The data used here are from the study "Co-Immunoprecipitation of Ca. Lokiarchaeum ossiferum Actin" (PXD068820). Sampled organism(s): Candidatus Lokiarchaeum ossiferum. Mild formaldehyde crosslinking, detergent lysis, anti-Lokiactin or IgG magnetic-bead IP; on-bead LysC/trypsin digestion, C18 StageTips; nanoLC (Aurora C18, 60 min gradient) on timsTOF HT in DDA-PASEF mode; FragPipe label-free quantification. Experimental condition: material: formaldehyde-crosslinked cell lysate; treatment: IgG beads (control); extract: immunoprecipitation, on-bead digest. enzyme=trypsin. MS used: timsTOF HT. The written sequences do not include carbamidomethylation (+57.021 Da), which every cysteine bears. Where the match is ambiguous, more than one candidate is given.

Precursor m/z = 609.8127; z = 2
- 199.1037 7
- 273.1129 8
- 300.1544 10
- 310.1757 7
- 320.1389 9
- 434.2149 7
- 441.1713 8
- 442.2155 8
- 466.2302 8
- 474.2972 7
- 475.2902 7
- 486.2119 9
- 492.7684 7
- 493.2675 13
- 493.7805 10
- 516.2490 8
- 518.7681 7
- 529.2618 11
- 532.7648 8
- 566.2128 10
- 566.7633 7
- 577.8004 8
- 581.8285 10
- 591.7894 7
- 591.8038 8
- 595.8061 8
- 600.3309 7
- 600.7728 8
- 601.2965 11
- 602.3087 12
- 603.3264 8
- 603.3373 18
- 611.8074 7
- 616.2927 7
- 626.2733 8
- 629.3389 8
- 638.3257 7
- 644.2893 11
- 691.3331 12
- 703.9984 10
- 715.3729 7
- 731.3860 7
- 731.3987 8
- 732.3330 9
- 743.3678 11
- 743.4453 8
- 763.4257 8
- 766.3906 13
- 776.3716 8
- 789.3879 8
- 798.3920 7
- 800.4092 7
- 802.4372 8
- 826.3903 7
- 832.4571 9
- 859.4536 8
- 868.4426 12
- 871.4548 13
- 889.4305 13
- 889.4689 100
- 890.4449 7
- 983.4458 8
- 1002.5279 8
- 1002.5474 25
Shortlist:
- TDIGTQEVLDK 0.99
PTMs: none | Chemical formula: C51H87N13O21 | Calculated mass: 1217.6139 Da | Precursor error: -2.5 ppm | Cleavages seen: 6 of 10 | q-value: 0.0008 | Species: Candidatus Lokiarchaeum | Precursor neutral mass: 1217.611 Da
Ion assignments:
y4	474.2972
y5	603.3373
y6	731.3987
y7	832.4571
y8	889.4689
y9	1002.5474
b6	616.2927
y8-H2O	871.4548
y9-H2O 2+	492.7684
y9-NH3 2+	493.2675
b8-H2O	826.3903
prec-NH3 2+	601.2965